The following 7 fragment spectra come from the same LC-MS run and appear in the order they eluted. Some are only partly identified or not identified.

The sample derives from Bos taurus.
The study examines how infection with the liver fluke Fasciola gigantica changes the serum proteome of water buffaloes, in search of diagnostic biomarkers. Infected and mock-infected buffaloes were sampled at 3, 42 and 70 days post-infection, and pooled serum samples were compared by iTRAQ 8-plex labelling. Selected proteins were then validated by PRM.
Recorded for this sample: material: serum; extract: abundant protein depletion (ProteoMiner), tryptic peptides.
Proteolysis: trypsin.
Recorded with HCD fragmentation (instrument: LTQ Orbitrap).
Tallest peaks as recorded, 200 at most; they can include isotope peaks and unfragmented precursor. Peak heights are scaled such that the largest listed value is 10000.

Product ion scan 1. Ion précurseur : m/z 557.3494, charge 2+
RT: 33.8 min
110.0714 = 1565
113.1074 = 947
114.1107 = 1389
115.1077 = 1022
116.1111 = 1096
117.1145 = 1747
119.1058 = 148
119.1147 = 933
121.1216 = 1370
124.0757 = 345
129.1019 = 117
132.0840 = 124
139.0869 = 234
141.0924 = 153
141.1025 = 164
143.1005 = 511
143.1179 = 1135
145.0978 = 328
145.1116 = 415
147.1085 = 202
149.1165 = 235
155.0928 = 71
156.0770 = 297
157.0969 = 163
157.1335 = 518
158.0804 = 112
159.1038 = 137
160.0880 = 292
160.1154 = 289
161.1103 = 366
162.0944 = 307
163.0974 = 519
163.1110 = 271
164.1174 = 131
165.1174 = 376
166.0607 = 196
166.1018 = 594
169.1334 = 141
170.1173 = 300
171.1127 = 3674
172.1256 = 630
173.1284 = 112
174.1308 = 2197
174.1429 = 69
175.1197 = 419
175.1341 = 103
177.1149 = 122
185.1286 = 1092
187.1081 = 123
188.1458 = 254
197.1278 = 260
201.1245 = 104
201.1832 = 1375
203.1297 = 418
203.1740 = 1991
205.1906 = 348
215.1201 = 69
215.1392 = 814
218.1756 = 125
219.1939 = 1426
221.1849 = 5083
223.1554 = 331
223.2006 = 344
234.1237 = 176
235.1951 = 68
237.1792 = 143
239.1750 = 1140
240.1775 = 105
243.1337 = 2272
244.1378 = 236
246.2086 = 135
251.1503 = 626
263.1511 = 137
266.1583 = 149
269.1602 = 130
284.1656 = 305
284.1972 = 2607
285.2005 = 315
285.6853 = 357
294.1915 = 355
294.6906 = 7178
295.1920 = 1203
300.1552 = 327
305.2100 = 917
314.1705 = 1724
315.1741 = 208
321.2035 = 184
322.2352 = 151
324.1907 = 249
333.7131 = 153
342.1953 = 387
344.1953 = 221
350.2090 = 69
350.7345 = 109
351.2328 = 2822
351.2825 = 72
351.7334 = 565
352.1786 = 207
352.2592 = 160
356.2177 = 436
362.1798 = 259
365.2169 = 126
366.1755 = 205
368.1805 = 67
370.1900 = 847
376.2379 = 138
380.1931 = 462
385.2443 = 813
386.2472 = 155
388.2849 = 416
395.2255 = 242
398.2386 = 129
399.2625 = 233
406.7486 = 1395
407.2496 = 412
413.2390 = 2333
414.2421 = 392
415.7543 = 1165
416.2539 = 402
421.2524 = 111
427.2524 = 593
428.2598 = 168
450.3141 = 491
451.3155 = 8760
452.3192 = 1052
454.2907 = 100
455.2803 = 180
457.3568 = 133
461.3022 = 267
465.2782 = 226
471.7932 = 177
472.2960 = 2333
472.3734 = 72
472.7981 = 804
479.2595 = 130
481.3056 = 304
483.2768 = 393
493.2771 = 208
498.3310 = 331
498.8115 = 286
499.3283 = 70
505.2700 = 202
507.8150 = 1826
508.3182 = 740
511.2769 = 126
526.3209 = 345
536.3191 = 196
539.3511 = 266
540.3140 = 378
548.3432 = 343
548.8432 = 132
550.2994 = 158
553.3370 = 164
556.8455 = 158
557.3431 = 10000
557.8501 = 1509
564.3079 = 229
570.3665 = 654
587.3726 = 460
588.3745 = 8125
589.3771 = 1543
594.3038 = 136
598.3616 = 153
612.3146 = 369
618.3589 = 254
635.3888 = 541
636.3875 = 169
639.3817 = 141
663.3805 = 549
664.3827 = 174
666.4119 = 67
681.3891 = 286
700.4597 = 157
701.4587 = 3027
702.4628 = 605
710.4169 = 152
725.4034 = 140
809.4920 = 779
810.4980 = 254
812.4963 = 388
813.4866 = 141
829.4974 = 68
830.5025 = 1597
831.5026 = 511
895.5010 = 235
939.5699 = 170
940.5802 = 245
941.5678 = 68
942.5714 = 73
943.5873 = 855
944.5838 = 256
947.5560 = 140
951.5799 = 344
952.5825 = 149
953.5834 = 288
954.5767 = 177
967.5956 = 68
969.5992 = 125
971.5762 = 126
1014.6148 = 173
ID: VALELHK(itraq8)
Probability: 0.99
Precursor mass error: -1.6 ppm | Organism: Bos taurus | Observed mass: 1112.684 Da | Residues the ladder does not order: none
Fragment matches:
110.0714 Imm-H
113.1074 reporter ion
114.1107 reporter ion
115.1077 reporter ion
116.1111 reporter ion
117.1145 reporter ion
119.1058 reporter ion
119.1147 reporter ion
121.1216 reporter ion
143.1179 a2
157.1335 internal AL-CO
171.1127 b2
185.1286 internal AL
215.1392 internal LE-CO
223.1554 internal LH-CO
243.1337 internal LE
244.1378 internal LE+i
251.1503 internal LH
284.1972 b3
285.2005 b3+i
305.2100 whole tag
314.1705 internal ALE
315.1741 internal ALE+i
356.2177 internal LEL
362.1798 internal ELH-H2O
380.1931 internal ELH
385.2443 a4
386.2472 a4+i
395.2255 b4-H2O
406.7486 y4-H2O^2
407.2496 y4-H2O^2+i
413.2390 b4
414.2421 b4+i
415.7543 y4^2
416.2539 y4^2+i
427.2524 internal ALEL
428.2598 internal ALEL+i
451.3155 y1
452.3192 y1+i
472.2960 y5^2
472.7981 y5^2+i
493.2771 internal LELH
498.3310 a5
498.8115 y6-H2O^2
507.8150 y6^2
508.3182 y6^2+i
526.3209 b5
548.3432 p-H2O^2
548.8432 p-H2O^2+i
570.3665 y2-H2O
588.3745 y2
589.3771 y2+i
635.3888 a6
636.3875 a6+i
663.3805 b6
664.3827 b6+i
701.4587 y3
702.4628 y3+i
812.4963 y4-H2O
830.5025 y4
831.5026 y4+i
943.5873 y5
944.5838 y5+i
1014.6148 y6

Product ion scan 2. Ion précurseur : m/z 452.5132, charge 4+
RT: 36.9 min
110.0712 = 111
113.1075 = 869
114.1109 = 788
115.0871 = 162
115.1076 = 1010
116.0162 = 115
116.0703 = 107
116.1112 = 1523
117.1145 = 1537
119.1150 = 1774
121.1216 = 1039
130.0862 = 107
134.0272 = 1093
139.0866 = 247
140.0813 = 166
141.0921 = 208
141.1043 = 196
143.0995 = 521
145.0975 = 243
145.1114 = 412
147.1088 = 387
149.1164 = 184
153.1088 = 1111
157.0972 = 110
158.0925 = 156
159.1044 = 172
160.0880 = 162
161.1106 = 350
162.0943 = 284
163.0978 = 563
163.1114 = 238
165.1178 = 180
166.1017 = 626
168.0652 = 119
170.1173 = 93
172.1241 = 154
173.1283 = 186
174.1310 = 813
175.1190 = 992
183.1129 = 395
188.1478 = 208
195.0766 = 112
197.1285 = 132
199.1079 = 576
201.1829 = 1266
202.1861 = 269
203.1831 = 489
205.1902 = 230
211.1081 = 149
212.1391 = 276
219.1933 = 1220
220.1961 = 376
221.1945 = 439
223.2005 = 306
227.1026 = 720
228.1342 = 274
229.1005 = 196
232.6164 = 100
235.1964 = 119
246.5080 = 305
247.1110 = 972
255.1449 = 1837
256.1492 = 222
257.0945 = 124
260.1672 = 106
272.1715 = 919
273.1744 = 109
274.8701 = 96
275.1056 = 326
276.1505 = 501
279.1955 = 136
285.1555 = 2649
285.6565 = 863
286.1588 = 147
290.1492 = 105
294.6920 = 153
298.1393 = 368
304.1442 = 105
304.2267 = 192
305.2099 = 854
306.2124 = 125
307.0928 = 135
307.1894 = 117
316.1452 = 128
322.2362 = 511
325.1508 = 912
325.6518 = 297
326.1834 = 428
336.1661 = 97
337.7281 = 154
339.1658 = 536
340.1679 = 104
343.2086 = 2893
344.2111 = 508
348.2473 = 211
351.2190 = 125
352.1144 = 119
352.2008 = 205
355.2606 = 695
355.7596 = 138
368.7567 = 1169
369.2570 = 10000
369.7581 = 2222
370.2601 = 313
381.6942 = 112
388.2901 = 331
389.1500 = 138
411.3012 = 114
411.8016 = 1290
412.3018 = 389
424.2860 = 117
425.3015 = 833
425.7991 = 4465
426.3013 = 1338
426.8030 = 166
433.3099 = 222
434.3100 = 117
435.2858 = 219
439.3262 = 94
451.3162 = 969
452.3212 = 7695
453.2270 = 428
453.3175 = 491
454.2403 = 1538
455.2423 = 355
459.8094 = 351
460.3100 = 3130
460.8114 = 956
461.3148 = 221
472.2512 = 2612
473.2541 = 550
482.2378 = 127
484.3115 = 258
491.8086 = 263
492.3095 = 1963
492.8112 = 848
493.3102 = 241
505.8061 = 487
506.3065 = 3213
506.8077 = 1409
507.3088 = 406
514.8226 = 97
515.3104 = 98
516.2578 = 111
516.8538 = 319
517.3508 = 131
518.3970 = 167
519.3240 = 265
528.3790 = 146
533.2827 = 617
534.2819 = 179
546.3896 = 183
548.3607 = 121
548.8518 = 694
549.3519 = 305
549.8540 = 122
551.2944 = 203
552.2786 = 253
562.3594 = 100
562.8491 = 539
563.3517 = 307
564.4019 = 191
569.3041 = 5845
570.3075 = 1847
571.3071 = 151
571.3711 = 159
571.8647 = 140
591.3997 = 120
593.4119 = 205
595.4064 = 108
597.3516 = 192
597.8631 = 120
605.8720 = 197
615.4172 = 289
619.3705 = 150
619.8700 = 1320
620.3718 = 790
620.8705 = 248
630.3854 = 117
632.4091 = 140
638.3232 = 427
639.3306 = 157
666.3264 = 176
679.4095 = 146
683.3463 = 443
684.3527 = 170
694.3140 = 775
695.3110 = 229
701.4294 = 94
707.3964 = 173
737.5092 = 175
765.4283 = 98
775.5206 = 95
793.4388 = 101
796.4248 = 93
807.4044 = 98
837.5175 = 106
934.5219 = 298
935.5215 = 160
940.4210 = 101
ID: no peptide assigned
Observed mass: 1806.024 Da

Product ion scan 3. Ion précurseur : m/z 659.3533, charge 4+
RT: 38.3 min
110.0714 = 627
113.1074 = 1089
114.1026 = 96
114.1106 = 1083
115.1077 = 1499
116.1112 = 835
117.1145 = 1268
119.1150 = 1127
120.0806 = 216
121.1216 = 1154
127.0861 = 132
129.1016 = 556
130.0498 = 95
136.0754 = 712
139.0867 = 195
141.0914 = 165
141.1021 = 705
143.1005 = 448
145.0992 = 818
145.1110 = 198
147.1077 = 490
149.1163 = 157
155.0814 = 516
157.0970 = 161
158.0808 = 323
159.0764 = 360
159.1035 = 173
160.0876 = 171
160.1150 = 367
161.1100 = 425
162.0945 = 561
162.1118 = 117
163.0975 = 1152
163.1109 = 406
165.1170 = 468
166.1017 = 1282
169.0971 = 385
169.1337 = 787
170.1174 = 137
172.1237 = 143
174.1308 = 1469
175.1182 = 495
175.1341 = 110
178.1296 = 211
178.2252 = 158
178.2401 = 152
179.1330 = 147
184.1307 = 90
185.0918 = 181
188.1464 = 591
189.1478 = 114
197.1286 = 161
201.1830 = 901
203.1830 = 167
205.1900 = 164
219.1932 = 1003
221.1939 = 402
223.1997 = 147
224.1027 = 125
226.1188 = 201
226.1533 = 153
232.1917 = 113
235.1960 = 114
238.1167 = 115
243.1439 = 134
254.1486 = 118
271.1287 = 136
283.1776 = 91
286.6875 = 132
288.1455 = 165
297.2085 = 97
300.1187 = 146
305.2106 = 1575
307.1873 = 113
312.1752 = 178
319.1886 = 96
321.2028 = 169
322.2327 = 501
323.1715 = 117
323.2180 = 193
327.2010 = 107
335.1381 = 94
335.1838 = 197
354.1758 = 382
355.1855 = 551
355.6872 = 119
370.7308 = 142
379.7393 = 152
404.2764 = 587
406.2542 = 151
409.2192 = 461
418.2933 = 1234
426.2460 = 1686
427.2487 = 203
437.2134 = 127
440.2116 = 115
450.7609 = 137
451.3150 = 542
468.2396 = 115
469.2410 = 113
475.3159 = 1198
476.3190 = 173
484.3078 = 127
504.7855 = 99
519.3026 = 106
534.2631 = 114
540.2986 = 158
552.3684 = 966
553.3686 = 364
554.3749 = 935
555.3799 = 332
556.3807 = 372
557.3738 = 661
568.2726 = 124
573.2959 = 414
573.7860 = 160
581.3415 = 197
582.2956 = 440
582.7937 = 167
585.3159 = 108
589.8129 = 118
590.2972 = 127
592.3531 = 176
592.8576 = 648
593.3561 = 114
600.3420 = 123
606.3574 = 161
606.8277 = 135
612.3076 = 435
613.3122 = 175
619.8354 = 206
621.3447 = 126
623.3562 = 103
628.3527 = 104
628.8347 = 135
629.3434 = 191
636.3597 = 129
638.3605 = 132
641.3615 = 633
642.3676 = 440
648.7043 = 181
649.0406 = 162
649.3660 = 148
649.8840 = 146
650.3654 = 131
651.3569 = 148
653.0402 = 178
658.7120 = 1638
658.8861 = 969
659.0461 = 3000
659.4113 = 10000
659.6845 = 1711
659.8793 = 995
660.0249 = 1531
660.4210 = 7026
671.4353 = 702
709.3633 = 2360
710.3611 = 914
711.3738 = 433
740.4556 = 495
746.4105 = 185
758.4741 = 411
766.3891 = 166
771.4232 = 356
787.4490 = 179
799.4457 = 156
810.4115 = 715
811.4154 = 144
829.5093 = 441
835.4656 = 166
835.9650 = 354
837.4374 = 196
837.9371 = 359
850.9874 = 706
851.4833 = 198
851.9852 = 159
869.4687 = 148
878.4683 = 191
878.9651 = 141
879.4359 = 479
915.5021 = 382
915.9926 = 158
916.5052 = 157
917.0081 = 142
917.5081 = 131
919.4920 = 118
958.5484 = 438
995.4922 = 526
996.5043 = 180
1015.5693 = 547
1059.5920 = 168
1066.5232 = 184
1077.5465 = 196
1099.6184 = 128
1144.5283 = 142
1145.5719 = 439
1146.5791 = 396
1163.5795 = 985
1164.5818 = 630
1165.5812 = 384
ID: (itraq8)-LGPVSAEGTTGPVPAGQTPGEPGPR selected as M+1
Probability: 0.99
Observed mass: 2633.384 Da (M+1 peak) | Residues the ladder does not order: P3-V4, T9-V13, G16-Q17, G20-E21, P22-P24
Fragment matches:
113.1074 reporter ion
114.1026 reporter ion
114.1106 reporter ion
115.1077 reporter ion
116.1112 reporter ion
117.1145 reporter ion
119.1150 reporter ion
121.1216 reporter ion
175.1182 y1
226.1188 internal PAG
254.1486 internal GPV
305.2106 whole tag
354.1758 internal PAGQ
355.1855 y7^2
355.6872 y7^2+i
409.2192 y4-NH3
418.2933 b1
426.2460 y4
427.2487 y4+i
475.3159 b2
476.3190 b2+i
573.2959 y12-H2O^2
573.7860 y12-NH3^2
582.2956 y12^2
582.7937 y12^2+i
612.3076 y6
613.3122 y6+i
671.4353 b4
709.3633 y7
710.3611 y7+i
740.4556 b5-H2O
758.4741 b5
810.4115 y8
811.4154 y8+i
829.5093 b6
878.4683 p^3
958.5484 b7
995.4922 y10
996.5043 y10+i
1015.5693 b8
1066.5232 y11
1145.5719 y12-H2O
1146.5791 y12-H2O+i
1163.5795 y12
1164.5818 y12+i
1165.5812 y12+2i

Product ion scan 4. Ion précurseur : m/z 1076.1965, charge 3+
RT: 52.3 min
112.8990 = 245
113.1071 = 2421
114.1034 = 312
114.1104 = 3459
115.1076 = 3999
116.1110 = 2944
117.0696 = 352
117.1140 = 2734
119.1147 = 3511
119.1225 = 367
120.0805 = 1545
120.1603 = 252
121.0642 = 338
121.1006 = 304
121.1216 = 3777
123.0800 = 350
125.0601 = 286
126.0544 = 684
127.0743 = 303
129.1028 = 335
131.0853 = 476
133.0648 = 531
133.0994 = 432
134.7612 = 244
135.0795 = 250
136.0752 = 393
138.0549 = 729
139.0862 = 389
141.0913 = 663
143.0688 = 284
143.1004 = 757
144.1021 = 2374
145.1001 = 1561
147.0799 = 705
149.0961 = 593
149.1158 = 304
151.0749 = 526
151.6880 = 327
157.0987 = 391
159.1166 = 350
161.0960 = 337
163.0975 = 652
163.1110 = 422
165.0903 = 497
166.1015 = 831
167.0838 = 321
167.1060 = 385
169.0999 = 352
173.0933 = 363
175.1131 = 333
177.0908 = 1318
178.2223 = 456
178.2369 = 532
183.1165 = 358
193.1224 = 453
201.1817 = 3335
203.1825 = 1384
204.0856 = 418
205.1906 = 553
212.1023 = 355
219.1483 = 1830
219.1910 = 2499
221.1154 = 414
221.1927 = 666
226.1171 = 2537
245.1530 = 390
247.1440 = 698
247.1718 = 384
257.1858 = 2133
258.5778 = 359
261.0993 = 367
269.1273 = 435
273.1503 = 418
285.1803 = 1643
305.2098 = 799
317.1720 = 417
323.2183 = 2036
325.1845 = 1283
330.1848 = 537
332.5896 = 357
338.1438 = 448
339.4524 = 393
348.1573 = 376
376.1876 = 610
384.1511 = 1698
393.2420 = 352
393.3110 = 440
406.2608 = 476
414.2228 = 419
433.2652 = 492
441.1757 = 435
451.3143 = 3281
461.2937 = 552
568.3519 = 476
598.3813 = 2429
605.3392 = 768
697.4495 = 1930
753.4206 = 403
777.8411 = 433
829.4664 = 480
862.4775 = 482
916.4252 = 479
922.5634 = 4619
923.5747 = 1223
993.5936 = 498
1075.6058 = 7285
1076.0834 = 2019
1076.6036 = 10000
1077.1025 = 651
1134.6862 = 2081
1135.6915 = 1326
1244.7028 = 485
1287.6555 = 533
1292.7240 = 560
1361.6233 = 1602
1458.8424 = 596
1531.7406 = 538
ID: [+304.2054]-VFEAMNSYDLGC[+58.0055]GPGGGDTAPQVFK[+304.2054]
Probability: 0.70
Close rivals: none of these, 0.30
Observed mass: 3225.568 Da
Fragment matches:
113.1071 reporter ion
114.1034 reporter ion
114.1104 reporter ion
115.1076 reporter ion
116.1110 reporter ion
117.1140 reporter ion
119.1147 reporter ion
119.1225 reporter ion
121.1216 reporter ion
136.0752 Imm-Y
212.1023 internal GPG
305.2098 whole tag
325.1845 internal PQV
384.1511 internal PGGGD
451.3143 y1
598.3813 y2
605.3392 y8^2
697.4495 y3
922.5634 y5
923.5747 y5+i
993.5936 y6
1361.6233 b9
1531.7406 b11

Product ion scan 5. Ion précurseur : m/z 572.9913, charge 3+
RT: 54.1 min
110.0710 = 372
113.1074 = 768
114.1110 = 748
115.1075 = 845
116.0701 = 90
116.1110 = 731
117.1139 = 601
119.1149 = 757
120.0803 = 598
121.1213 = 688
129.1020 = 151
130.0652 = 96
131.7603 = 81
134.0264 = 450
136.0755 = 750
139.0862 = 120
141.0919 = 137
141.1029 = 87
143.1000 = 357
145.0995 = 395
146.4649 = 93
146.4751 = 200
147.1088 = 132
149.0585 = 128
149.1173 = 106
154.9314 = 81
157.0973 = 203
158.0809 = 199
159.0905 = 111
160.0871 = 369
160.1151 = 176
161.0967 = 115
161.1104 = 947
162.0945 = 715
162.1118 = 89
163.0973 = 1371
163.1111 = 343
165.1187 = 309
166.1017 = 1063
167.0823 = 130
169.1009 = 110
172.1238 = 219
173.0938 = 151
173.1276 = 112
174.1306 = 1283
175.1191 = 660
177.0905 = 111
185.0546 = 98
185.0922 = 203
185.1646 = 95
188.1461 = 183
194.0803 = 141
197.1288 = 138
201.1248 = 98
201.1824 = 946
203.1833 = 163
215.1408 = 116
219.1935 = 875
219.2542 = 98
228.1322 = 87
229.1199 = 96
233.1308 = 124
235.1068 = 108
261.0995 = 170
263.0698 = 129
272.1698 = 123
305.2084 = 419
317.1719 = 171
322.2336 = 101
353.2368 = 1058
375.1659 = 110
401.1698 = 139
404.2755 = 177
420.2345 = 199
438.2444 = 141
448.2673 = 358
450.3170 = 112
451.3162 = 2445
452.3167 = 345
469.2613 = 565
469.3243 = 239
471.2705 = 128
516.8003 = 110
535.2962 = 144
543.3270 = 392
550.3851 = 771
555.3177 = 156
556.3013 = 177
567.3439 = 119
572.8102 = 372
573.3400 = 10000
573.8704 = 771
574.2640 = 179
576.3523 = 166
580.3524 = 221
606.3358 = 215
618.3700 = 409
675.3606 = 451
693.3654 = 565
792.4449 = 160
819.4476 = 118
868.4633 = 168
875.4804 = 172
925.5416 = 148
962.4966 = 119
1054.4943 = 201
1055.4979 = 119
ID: [+304.2054]-E[+14.0157]SASVTC[+58.0055]LVK[+304.2054]
Probability: 0.40
Close rivals: none of these, 0.60
Observed mass: 1715.952 Da
Fragment matches:
113.1074 reporter ion
114.1110 reporter ion
115.1075 reporter ion
116.1110 reporter ion
117.1139 reporter ion
119.1149 reporter ion
121.1213 reporter ion
305.2084 whole tag
448.2673 b1
451.3162 y1
452.3167 y1+i
535.2962 b2
550.3851 y2
606.3358 b3
675.3606 b4-H2O
693.3654 b4
792.4449 b5
875.4804 b6-H2O
925.5416 y5
1054.4943 b7
1055.4979 b7+i

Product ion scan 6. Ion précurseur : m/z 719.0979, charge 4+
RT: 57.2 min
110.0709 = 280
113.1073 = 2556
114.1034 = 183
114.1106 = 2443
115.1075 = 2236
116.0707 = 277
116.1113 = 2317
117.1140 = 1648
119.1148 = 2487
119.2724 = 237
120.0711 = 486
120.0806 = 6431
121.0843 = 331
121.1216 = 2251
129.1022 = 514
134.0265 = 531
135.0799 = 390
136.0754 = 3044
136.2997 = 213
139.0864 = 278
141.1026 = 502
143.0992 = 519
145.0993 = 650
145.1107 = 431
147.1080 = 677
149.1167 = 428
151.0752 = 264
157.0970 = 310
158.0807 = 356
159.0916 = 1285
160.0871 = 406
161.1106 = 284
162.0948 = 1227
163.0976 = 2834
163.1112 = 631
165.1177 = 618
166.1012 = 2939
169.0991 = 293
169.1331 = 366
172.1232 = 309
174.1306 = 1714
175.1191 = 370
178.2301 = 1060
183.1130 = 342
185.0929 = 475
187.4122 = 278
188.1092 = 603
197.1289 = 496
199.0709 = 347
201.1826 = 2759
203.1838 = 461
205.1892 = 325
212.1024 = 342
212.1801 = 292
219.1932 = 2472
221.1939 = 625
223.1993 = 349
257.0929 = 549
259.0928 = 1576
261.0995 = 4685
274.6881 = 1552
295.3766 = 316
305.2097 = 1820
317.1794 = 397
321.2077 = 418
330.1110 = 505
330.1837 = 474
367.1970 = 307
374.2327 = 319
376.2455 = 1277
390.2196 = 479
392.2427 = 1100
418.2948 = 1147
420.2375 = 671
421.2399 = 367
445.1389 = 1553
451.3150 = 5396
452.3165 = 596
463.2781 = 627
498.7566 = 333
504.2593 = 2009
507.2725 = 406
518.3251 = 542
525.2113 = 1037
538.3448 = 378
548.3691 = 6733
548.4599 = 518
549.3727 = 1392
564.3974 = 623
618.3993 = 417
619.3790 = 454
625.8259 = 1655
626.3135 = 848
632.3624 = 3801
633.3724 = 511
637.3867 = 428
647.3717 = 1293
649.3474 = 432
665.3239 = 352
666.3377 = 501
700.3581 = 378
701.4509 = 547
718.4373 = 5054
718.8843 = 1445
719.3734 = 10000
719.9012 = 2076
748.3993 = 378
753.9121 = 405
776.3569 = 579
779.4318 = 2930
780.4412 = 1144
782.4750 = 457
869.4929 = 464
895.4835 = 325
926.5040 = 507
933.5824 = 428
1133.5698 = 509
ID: [+304.2054]-AAANFFSASC[+58.0055]VPC[+58.0055]ADQSSFPK[+304.2054] selected as M+1
Probability: 0.90
Organism: Bos taurus | Observed mass: 2872.362 Da (M+1 peak)
Fragment matches:
113.1073 reporter ion
114.1034 reporter ion
114.1106 reporter ion
115.1075 reporter ion
116.1113 reporter ion
117.1140 reporter ion
119.1148 reporter ion
121.1216 reporter ion
274.6881 y2^2
305.2097 whole tag
330.1110 internal PC[+58.0055]A
376.2455 b1
445.1389 internal PC[+58.0055]AD
451.3150 y1
452.3165 y1+i
518.3251 b3
548.3691 y2
549.3727 y2+i
632.3624 b4
779.4318 b5
780.4412 b5+i
782.4750 y4
869.4929 y5
926.5040 b6

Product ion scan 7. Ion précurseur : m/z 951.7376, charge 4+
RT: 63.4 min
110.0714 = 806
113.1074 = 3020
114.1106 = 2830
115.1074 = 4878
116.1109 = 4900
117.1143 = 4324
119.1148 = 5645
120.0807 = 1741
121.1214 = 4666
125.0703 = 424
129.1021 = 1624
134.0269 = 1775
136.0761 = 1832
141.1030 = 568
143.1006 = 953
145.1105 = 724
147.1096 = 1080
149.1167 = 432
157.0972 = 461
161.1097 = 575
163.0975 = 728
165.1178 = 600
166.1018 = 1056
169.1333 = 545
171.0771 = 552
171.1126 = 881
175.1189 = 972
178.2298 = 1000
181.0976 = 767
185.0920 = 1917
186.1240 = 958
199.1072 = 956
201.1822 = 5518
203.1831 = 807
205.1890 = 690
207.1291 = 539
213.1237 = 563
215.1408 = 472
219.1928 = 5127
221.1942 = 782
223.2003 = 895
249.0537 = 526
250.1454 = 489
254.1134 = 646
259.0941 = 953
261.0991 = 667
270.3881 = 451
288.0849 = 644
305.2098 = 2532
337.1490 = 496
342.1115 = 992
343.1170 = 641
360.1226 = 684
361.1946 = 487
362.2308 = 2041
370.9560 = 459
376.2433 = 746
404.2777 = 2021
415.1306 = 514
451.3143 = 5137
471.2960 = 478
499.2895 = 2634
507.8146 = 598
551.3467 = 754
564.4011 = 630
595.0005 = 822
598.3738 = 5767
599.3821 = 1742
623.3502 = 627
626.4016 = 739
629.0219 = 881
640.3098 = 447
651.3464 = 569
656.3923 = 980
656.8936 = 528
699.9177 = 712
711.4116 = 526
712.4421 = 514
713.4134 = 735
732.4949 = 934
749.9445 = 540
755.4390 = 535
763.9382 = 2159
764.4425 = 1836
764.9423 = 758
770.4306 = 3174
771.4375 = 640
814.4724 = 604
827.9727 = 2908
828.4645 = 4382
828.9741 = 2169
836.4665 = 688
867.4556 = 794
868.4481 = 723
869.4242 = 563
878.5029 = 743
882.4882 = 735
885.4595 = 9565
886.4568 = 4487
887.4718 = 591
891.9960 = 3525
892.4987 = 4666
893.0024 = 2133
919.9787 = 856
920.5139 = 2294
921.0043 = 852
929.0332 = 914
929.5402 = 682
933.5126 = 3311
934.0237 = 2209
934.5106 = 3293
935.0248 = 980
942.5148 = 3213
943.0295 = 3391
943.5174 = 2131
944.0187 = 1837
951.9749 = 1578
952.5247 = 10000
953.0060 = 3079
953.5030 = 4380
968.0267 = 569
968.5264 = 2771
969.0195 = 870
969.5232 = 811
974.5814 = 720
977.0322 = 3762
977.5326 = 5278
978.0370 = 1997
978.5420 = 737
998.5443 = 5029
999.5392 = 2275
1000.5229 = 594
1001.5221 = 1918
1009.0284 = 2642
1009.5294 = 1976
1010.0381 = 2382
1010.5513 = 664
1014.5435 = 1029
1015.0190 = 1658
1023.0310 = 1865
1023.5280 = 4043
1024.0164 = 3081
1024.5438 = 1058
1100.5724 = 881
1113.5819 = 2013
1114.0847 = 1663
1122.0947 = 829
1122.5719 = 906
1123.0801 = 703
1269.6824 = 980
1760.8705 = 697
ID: [+304.2054]-GHVLFRPTVSQQQTC[+58.0055]PTC[+58.0055]STTLLN[+0.9840]GDFK[+304.2054]
Probability: 0.90
Organism: Bos taurus | Observed mass: 3802.921 Da
Fragment matches:
110.0714 Imm-H
113.1074 reporter ion
114.1106 reporter ion
115.1074 reporter ion
116.1109 reporter ion
117.1143 reporter ion
119.1148 reporter ion
121.1214 reporter ion
250.1454 b2^2
305.2098 whole tag
342.1115 internal TC[+58.0055]P-H2O
360.1226 internal TC[+58.0055]P
362.2308 b1
451.3143 y1
471.2960 a2
499.2895 b2
507.8146 b6^2
595.0005 b13^3
598.3738 y2
599.3821 y2+i
656.3923 b9^2
656.8936 b9^2+i
699.9177 b10^2
713.4134 y3
755.4390 b11-NH3^2
763.9382 b11^2
764.4425 b11^2+i
764.9423 b11^2+2i
770.4306 y4
771.4375 y4+i
827.9727 b12^2
867.4556 y5-H2O
868.4481 y5-NH3
885.4595 y5
886.4568 y5+i
891.9960 b13^2
892.4987 b13^2+i
893.0024 b13^2+2i
933.5126 b14-H2O^2
942.5148 b14^2
998.5443 y6
999.5392 y6+i
1023.0310 b15^2
1023.5280 b15^2+i
1113.5819 b17-NH3^2
1114.0847 b17-NH3^2+i
1122.0947 b17^2